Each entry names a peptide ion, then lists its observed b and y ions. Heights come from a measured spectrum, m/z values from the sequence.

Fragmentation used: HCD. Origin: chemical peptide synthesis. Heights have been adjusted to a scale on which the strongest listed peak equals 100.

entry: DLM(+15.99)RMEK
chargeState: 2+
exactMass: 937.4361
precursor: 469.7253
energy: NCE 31
peaks:
- [147.113, 100.0, "y1"]
- [229.118, 46.5, "b2"]
- [266.631, 4.0, "b4++"]
- [276.155, 10.1, "y2"]
- [355.670, 27.3, "y5++"]
- [412.212, 79.8, "y6++"]
- [532.255, 11.1, "b4"]
- [563.297, 14.1, "y4"]
- [663.295, 15.1, "b5"]
- [710.332, 63.6, "y5"]
- [792.338, 31.3, "b6"]

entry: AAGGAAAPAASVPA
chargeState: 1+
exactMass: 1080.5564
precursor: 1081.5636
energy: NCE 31
peaks:
- [187.108, 10.0, "y2"]
- [257.124, 11.0, "b4"]
- [328.162, 42.0, "b5"]
- [399.199, 100.0, "b6"]
- [470.236, 92.0, "b7"]
- [567.289, 43.0, "b8"]
- [612.335, 10.0, "y7"]
- [638.326, 44.0, "b9"]
- [709.363, 21.0, "b10"]
- [796.395, 11.0, "b11"]
- [895.463, 7.0, "b12"]

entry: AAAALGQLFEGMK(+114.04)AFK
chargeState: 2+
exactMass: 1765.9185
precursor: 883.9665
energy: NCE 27
peaks:
- [143.081, 4.0, "b2"]
- [147.113, 5.0, "y1"]
- [214.119, 28.0, "b3"]
- [285.156, 62.0, "b4"]
- [294.181, 11.0, "y2"]
- [365.218, 16.0, "y3"]
- [398.240, 28.0, "b5"]
- [455.261, 11.0, "b6"]
- [583.320, 16.0, "b7"]
- [607.356, 13.0, "y4"]
- [685.350, 11.0, "y11++"]
- [696.404, 20.0, "b8"]
- [738.397, 4.0, "y5"]
- [741.892, 22.0, "y12++"]
- [777.411, 15.0, "y13++"]
- [795.418, 39.0, "y6"]
- [812.929, 13.0, "y14++"]
- [843.472, 10.0, "b9"]
- [924.461, 33.0, "y7"]
- [972.515, 6.0, "b10"]
- [1071.529, 85.0, "y8"]
- [1184.613, 58.0, "y9"]
- [1312.672, 24.0, "y10"]
- [1369.693, 100.0, "y11"]
- [1482.777, 22.0, "y12"]

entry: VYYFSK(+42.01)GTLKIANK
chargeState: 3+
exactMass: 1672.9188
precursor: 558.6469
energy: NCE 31
peaks:
- [147.113, 13.0, "y1"]
- [261.156, 13.0, "y2"]
- [263.139, 32.0, "b2"]
- [332.193, 17.0, "y3"]
- [426.202, 4.0, "b3"]
- [445.277, 9.0, "y4"]
- [507.819, 15.0, "y9++"]
- [551.335, 56.0, "y10++"]
- [573.372, 9.0, "y5"]
- [624.869, 70.0, "y11++"]
- [686.456, 6.0, "y6"]
- [706.401, 100.0, "y12++"]
- [707.392, 2.0, "b12++"]
- [787.932, 24.0, "y13++"]
- [844.525, 44.0, "y8"]
- [1014.631, 11.0, "y9"]
- [1101.663, 29.0, "y10"]
- [1248.731, 5.0, "y11"]

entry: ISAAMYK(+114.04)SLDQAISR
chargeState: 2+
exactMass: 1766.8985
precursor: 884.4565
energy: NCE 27
peaks:
- [175.119, 10.0, "y1"]
- [201.123, 5.0, "b2"]
- [262.151, 28.0, "y2"]
- [272.160, 9.0, "b3"]
- [343.198, 16.0, "b4"]
- [375.235, 9.0, "y3"]
- [446.272, 13.0, "y4"]
- [474.238, 12.0, "b5"]
- [574.331, 28.0, "y5"]
- [637.301, 6.0, "b6"]
- [647.841, 22.0, "y10++"]
- [689.358, 24.0, "y6"]
- [713.361, 18.0, "y11++"]
- [748.880, 13.0, "y12++"]
- [784.398, 18.0, "y13++"]
- [802.442, 18.0, "y7"]
- [827.914, 40.0, "y14++"]
- [879.439, 26.0, "b7"]
- [889.474, 100.0, "y8"]
- [1079.555, 6.0, "b9"]
- [1131.612, 45.0, "y9"]
- [1194.582, 8.0, "b10"]
- [1294.675, 47.0, "y10"]
- [1425.715, 22.0, "y11"]

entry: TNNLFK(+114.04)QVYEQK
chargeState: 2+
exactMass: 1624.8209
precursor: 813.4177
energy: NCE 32
peaks:
- [147.113, 23.0, "y1"]
- [216.098, 100.0, "b2"]
- [275.171, 33.0, "y2"]
- [330.141, 87.0, "b3"]
- [404.214, 28.0, "y3"]
- [443.225, 30.0, "b4"]
- [518.775, 6.0, "y7++"]
- [567.277, 81.0, "y4"]
- [590.293, 8.0, "b5"]
- [592.309, 10.0, "y8++"]
- [666.346, 48.0, "y5"]
- [705.872, 9.0, "y10++"]
- [794.404, 55.0, "y6"]
- [832.431, 8.0, "b6"]
- [1036.542, 85.0, "y7"]
- [1183.611, 87.0, "y8"]
- [1296.695, 24.0, "y9"]
- [1410.738, 15.0, "y10"]

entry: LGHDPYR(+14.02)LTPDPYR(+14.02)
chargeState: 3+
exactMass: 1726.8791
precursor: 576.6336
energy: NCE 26
peaks:
- [189.135, 9.9, "y1"]
- [308.172, 18.3, "b3"]
- [331.169, 5.6, "y5++"]
- [423.199, 31.0, "b4"]
- [427.219, 2.8, "b7++"]
- [449.251, 63.4, "y3"]
- [534.285, 33.8, "b9++"]
- [564.278, 8.5, "y4"]
- [640.325, 40.9, "b11++"]
- [653.351, 100.0, "y10++"]
- [661.330, 24.0, "y5"]
- [688.852, 1.4, "b12++"]
- [710.865, 57.7, "y11++"]
- [779.394, 9.9, "y12++"]
- [807.905, 11.3, "y13++"]
- [1067.563, 2.8, "b9"]

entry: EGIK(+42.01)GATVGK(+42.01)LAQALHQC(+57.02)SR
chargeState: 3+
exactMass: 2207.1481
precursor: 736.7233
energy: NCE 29
peaks:
- [175.119, 3.0, "y1"]
- [187.071, 9.0, "b2"]
- [262.151, 2.0, "y2"]
- [300.155, 3.0, "b3"]
- [422.182, 4.0, "y3"]
- [470.261, 3.0, "b4"]
- [535.762, 4.0, "y9++"]
- [550.240, 9.0, "y4"]
- [592.304, 6.0, "y10++"]
- [677.356, 3.0, "y11++"]
- [687.299, 15.0, "y5"]
- [705.867, 31.0, "y12++"]
- [755.401, 17.0, "y13++"]
- [800.383, 4.0, "y6"]
- [805.925, 26.0, "y14++"]
- [841.444, 20.0, "y15++"]
- [869.954, 100.0, "y16++"]
- [871.420, 10.0, "y7"]
- [955.007, 25.0, "y17++"]
- [999.479, 13.0, "y8"]
- [1070.516, 16.0, "y9"]
- [1183.600, 10.0, "y10"]

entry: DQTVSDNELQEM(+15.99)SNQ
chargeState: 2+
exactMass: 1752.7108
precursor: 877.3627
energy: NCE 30
peaks:
- [147.076, 37.5, "y1"]
- [244.093, 100.0, "b2"]
- [261.119, 33.0, "y2"]
- [345.140, 60.2, "b3"]
- [348.151, 22.7, "y3"]
- [444.209, 11.4, "b4"]
- [495.187, 26.1, "y4"]
- [531.241, 8.0, "b5"]
- [624.229, 23.9, "y5"]
- [646.268, 8.0, "b6"]
- [752.288, 22.7, "y6"]
- [889.353, 28.4, "b8"]
- [1002.437, 8.0, "b9"]

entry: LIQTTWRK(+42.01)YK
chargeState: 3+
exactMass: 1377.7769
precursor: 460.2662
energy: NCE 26
peaks:
- [147.113, 3.0, "y1"]
- [227.175, 8.0, "b2"]
- [310.176, 1.0, "y2"]
- [411.735, 1.0, "y5++"]
- [462.259, 3.0, "y6++"]
- [512.782, 17.0, "y7++"]
- [576.812, 100.0, "y8++"]
- [633.354, 37.0, "y9++"]
- [636.383, 1.0, "y4"]
- [822.462, 2.0, "y5"]
- [923.510, 4.0, "y6"]
- [1024.557, 3.0, "y7"]

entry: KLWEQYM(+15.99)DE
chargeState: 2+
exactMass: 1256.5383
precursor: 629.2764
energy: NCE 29
peaks:
- [148.060, 63.0, "y1"]
- [242.186, 24.0, "b2"]
- [263.087, 100.0, "y2"]
- [343.187, 5.0, "b5++"]
- [410.123, 44.0, "y3"]
- [424.719, 6.0, "b6++"]
- [428.266, 47.0, "b3"]
- [498.236, 6.0, "b7++"]
- [557.308, 25.0, "b4"]
- [573.186, 31.0, "y4"]
- [685.367, 50.0, "b5"]
- [701.245, 7.0, "y5"]
- [848.430, 59.0, "b6"]
- [995.466, 34.0, "b7"]
- [1016.367, 5.0, "y7"]
- [1110.492, 26.0, "b8"]

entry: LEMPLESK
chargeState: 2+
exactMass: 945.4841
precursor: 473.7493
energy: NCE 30
peaks:
- [147.113, 6.0, "y1"]
- [234.145, 16.0, "y2"]
- [243.134, 100.0, "b2"]
- [287.166, 9.0, "y5++"]
- [352.686, 6.0, "y6++"]
- [363.187, 14.0, "y3"]
- [374.174, 2.0, "b3"]
- [471.227, 12.0, "b4"]
- [476.271, 7.0, "y4"]
- [573.324, 96.0, "y5"]
- [704.365, 91.0, "y6"]
- [833.407, 27.0, "y7"]

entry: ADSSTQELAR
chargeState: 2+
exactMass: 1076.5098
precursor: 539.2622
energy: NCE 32
peaks:
- [175.119, 24.0, "y1"]
- [187.071, 79.0, "b2"]
- [246.156, 40.0, "y2"]
- [274.103, 24.0, "b3"]
- [308.674, 4.0, "y5++"]
- [359.198, 10.0, "y6++"]
- [359.240, 36.0, "y3"]
- [361.135, 2.0, "b4"]
- [402.714, 4.0, "y7++"]
- [446.230, 4.0, "y8++"]
- [488.283, 69.0, "y4"]
- [503.744, 7.0, "y9++"]
- [616.341, 77.0, "y5"]
- [717.389, 100.0, "y6"]
- [719.284, 2.0, "b7"]
- [804.421, 65.0, "y7"]
- [891.453, 88.0, "y8"]
- [1006.480, 13.0, "y9"]

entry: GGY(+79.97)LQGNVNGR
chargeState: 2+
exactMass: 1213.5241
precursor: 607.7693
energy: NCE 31
peaks:
- [175.119, 3.0, "y1"]
- [232.140, 10.0, "y2"]
- [346.183, 20.0, "y3"]
- [358.080, 100.0, "b3"]
- [372.691, 1.0, "y7++"]
- [429.233, 2.0, "y8++"]
- [445.252, 13.0, "y4"]
- [471.164, 21.0, "b4"]
- [559.295, 10.0, "y5"]
- [599.223, 5.0, "b5"]
- [616.316, 90.0, "y6"]
- [656.244, 1.0, "b6"]
- [744.375, 62.0, "y7"]
- [770.287, 1.0, "b7"]
- [857.459, 28.0, "y8"]
- [869.355, 2.0, "b8"]